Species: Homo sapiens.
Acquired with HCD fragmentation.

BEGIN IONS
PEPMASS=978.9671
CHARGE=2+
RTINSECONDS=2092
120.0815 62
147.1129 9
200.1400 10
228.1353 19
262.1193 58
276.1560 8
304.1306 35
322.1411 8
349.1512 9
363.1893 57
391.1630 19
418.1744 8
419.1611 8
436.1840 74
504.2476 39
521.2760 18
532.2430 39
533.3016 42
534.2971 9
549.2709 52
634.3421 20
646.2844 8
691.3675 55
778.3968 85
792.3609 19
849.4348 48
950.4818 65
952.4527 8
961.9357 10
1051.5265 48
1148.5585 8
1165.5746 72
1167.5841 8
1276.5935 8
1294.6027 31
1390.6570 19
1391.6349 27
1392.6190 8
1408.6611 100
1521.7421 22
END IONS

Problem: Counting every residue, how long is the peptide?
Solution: Residue count: 19.

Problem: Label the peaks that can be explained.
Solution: 147.1129 = y(1), 276.1560 = y(2), 363.1893 = y(3), 634.3421 = y(6), 691.3675 = y(7), 778.3968 = y(8), 849.4348 = y(9), 950.4818 = y(10), 1051.5265 = y(11), 1165.5746 = y(12), 1408.6611 = y(14), 1521.7421 = y(15), 322.1411 = b(3), 436.1840 = b(4), 549.2709 = b(5), 792.3609 = b(7), 1148.5585 = y(12)-NH3, 1276.5935 = y(13)-H2O, 1390.6570 = y(14)-H2O, 1391.6349 = y(14)-NH3, 304.1306 = b(3)-H2O, 418.1744 = b(4)-H2O, 419.1611 = b(4)-NH3, 532.2430 = b(5)-NH3, 646.2844 = b(6)-NH3, 521.2760 = a(5), 200.1400 = int(NI-CO), 228.1353 = int(NI), 262.1193 = int(FN), 349.1512 = int(SFN), 120.0815 = imm. F

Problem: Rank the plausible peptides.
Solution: SSFNINENTTASGTGLSEK
P(correct): 99%